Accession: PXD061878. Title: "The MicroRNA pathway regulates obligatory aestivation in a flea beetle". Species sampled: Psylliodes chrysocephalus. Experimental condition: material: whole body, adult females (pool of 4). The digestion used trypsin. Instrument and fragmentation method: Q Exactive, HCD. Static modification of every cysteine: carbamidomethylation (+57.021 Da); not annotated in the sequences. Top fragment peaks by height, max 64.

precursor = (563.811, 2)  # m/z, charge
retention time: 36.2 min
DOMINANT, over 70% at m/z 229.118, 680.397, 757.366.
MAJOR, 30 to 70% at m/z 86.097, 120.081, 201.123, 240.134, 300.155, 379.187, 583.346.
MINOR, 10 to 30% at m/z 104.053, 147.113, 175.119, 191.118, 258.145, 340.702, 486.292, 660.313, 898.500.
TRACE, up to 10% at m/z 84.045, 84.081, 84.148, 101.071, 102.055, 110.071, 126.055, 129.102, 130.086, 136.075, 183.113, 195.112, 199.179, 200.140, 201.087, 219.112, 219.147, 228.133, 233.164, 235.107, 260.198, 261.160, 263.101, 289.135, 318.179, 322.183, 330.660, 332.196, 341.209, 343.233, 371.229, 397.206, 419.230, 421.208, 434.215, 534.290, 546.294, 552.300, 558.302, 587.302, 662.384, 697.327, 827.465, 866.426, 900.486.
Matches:
- VEAFPPPEIK | very strong, 99%
PTMs: none | Theoretical neutral mass: 1125.6070 Da | Bond coverage: 7 of 9 | Taxon: Psylliodes chrysocephalus | Observed mass: 1125.607 Da | Order taken from the database: V1-E2, P7-E8
Fragment ions:
y6	680.397
b2	229.118
b3	300.155
a2	201.123
imm F	120.081
imm L/I	86.097
y5	583.346
y6^2	340.702
y8	898.500
internal AF-CO	191.118
y4	486.292
y1	147.113
y1-H2O	129.102
y7	827.465
y2	260.198
imm E	102.055
internal PPPE	421.208
internal PPPEI	534.290
y6-H2O	662.384
internal AF	219.112
imm K-NH3	84.081
imm E-H2O	84.045
internal PP	195.112
y1-NH3	130.086
internal EA	201.087
y3-H2O	371.229